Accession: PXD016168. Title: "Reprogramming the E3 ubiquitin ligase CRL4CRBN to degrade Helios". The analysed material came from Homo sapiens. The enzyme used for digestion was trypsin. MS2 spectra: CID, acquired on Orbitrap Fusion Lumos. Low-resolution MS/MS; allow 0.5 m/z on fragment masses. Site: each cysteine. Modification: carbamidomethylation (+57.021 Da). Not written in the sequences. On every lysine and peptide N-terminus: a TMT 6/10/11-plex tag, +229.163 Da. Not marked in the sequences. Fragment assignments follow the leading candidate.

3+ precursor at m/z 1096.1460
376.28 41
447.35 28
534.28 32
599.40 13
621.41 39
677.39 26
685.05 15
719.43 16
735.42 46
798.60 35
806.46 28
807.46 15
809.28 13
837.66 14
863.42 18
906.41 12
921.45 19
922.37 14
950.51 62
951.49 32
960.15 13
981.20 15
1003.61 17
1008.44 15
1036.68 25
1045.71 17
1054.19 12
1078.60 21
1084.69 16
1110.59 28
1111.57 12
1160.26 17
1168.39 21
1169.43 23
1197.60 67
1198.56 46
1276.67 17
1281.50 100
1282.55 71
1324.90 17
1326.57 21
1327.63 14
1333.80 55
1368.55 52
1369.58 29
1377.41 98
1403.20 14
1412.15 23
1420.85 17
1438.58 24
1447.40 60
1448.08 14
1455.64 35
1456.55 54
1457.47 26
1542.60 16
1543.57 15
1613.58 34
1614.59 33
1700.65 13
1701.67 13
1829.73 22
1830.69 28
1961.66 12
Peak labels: {"b9": 1281.50, "b23++": 1377.41, "b9 13C": 1282.55, "y9": 1197.60, "y7": 950.51, "b25-H2O++": 1447.40, "b22++": 1333.80, "b25++": 1456.55, "b10": 1368.55, "y9 13C": 1198.56, "y5": 735.42, "y1": 376.28, "y4": 621.41, "b11": 1455.64, "b13-H2O++": 798.60, "b13": 1613.58, "b13 13C": 1614.59, "y7 13C": 951.49, "y3": 534.28, "b10 13C": 1369.58, "y8": 1110.59, "y2": 447.35, "b5": 806.46, "b15 13C": 1830.69, "b4": 677.39, "b17-H2O++": 1036.68, "b19++": 1169.43, "b15": 1829.73, "y10": 1326.57, "b8": 1168.39, "b6": 921.45, "y6": 863.42, "b24++": 1420.85, "b17++": 1045.71, "y17++": 1003.61, "b21++": 1276.67, "b19-H2O++": 1160.26, "b12": 1542.60, "b7": 1008.44, "b16++": 981.20, "b10++": 685.05, "b12 13C": 1543.57, "y10 13C": 1327.63, "y13++": 837.66, "b6 13C": 922.37, "b14 13C": 1701.67, "y9++": 599.40, "b14": 1700.65, "y16++": 960.15, "y8 13C": 1111.57, "b15-H2O++": 906.41}
Peptide: CSTVEDSCISSSASEMESCSQNSSAK
Confidence: 99%
Not ruled out: none found
Formula: C121[13C]8H214N34[15N]2O55S4
Calculated mass: 3285.4147 Da
Bonds covered: 22 of 25
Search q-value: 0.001
From protein: Sentrin-specific protease 6 (SENP6, Q9GZR1)
Location: 796-821